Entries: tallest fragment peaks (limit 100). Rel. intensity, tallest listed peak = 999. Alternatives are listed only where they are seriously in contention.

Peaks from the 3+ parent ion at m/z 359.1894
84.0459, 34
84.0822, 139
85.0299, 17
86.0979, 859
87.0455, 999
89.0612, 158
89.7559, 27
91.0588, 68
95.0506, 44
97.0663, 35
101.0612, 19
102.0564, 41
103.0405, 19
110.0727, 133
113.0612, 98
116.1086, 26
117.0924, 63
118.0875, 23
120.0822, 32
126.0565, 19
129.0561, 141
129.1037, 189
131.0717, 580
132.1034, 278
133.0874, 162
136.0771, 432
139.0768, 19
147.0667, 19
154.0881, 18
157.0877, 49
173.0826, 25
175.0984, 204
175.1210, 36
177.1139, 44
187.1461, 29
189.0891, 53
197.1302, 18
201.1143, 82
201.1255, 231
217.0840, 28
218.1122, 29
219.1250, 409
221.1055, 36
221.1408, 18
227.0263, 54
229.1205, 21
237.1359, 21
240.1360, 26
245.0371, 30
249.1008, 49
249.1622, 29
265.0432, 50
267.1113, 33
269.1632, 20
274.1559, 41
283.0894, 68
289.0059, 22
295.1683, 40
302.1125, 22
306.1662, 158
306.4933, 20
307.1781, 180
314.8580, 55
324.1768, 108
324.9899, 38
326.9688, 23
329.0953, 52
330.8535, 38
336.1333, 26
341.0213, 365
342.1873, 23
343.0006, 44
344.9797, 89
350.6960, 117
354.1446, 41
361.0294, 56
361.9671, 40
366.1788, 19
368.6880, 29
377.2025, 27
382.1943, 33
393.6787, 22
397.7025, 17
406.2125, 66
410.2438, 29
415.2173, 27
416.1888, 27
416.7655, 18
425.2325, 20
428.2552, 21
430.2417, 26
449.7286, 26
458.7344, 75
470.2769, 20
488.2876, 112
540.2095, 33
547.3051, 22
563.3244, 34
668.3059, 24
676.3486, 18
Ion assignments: 132.10 = y1, 295.17 = y2, 430.24 = y7^2, 217.08 = b2, 354.14 = b3, 540.21 = b5, 668.31 = b6, 336.13 = b3-H2O, 382.19 = b7-H2O^2, 189.09 = a2, 428.26 = GEKL internal, 84.05 = E-H2O immonium, 84.08 = K-NH3 immonium, 86.10 = L/I immonium, 102.06 = E immonium, 110.07 = H immonium, 136.08 = Y immonium
Peptide matches:
1. SEHGEKLYL - 0.99
Elemental formula: C48H74N12O16; Theoretical neutral mass: 1074.5346 Da; Error: +10.9 ppm; Matched intensity: 26%; From protein: Cytoplasmic protein NCK2 (NCK2, O43639); Protein positions: 367-375; Precursor neutral mass: 1074.546 Da; Stretches of unproven order: S1-E2, G4-E5

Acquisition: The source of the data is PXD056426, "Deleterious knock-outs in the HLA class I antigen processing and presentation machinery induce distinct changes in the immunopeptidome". The sample is from Homo sapiens. Sample details: strain: HAP1; material: cultured cells; extract: HLA class I immunopeptides (W6/32 immunoprecipitation). Protease: none. Run on Q Exactive HF, fragmented with HCD.